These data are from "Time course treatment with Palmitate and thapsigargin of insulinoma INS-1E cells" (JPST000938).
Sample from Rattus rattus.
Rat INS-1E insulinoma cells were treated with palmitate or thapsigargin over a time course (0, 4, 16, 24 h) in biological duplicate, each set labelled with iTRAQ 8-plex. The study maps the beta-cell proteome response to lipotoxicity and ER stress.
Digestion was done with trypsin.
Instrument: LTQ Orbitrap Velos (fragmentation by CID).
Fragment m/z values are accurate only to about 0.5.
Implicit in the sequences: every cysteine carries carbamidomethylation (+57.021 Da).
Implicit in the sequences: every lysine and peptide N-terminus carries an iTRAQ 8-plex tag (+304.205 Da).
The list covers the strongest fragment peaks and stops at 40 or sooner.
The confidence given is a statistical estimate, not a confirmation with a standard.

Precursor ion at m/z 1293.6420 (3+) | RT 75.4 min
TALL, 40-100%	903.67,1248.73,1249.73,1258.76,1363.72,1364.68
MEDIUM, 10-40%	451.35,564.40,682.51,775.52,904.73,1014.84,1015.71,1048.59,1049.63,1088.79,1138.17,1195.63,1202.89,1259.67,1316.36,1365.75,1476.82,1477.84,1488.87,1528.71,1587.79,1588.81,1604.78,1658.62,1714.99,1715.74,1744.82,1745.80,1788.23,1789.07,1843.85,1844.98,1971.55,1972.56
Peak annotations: [(451.35, "y1"), (564.40, "y2"), (903.67, "y5"), (1248.73, "y8"), (1363.72, "y9"), (1476.82, "y10"), (1604.78, "y11"), (775.52, "b4"), (1048.59, "b7"), (1195.63, "b8"), (1744.82, "b13"), (1843.85, "b14"), (1014.84, "b16^2"), (1088.79, "b17^2"), (1138.17, "b18^2"), (1258.76, "b20^2"), (1316.36, "b21^2"), (1488.87, "b24^2"), (1658.62, "b27^2"), (1714.99, "b28^2"), (682.51, "y9^2 or b10-H2O^2"), (1587.79, "a12 or y11-NH3"), (904.73, "y5 13C"), (1049.63, "b7 13C"), (1364.68, "y9 13C"), (1477.84, "y10 13C"), (1745.80, "b13 13C"), (1844.98, "b14 13C")]
Best hit: HGFETGDFVSFSEVQGM[Oxidation]VQLN[Deamidated]GCQPIEIK
Confidence: 0.98
Modified residues: oxidation on M17 and deamidation on N21 | Molecular formula: C157[13C]14H264N42[15N]2O54S2 | Calculated mass: 3877.9116 Da | Explained intensity: 79% | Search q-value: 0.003 | Neutral mass: 3877.904 Da